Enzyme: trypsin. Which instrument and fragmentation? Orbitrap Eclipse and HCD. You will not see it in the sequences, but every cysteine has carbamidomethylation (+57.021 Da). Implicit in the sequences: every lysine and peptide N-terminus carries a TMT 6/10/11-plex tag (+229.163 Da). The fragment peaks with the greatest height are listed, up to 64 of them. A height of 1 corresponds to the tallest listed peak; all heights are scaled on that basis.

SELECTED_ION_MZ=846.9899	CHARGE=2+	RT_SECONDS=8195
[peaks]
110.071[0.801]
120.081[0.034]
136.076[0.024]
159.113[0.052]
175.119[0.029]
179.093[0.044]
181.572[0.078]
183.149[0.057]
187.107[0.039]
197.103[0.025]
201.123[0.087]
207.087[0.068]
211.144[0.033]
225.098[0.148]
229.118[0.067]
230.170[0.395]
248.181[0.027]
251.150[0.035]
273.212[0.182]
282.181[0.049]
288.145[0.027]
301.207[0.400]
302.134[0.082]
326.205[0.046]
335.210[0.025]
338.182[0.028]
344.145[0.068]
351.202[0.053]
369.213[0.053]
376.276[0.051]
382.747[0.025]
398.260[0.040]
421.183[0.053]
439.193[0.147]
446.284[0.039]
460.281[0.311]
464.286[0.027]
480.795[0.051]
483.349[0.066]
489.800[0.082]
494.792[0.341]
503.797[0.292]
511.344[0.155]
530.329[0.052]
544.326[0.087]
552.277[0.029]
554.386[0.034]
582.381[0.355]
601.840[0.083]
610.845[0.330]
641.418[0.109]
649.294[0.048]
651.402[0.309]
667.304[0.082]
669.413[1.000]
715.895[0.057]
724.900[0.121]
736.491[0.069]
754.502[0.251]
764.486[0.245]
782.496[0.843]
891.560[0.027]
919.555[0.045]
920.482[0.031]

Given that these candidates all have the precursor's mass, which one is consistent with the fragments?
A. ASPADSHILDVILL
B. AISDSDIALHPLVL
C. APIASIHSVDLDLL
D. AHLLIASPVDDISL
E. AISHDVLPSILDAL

It is C, APIASIHSVDLDLL.

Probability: 99%
Interpreted peaks: 301.207 [b1], 398.260 [b2], 511.344 [b3], 582.381 [b4], 669.413 [b5], 782.496 [b6], 919.555 [b7], 460.281 [b7++], 503.797 [b8++], 610.845 [b10++], 724.900 [b12++], 651.402 [b5-H2O], 764.486 [b6-H2O], 494.792 [b8-H2O++], 544.326 [b9-H2O++], 601.840 [b10-H2O++], 715.895 [b12-H2O++], 273.212 [a1], 483.349 [a3], 554.386 [a4], 641.418 [a5], 754.502 [a6], 891.560 [a7], 159.113 [int(SV-CO)], 183.149 [int(PI-CO)], 187.107 [int(SV)], 197.103 [int(HS-CO)], 201.123 [int(SI)], 207.087 [int(HS-H2O)], 211.144 [int(PI)], 225.098 [int(HS)], 229.118 [int(DL)], 251.150 [int(IH)], 282.181 [int(PIA)], 302.134 [int(SVD)], 338.182 [int(SIH)], 344.145 [int(DLD)], 369.213 [int(PIAS)], 439.193 [int(HSVD)], 110.071 [imm(H)], 230.170 [whole tag]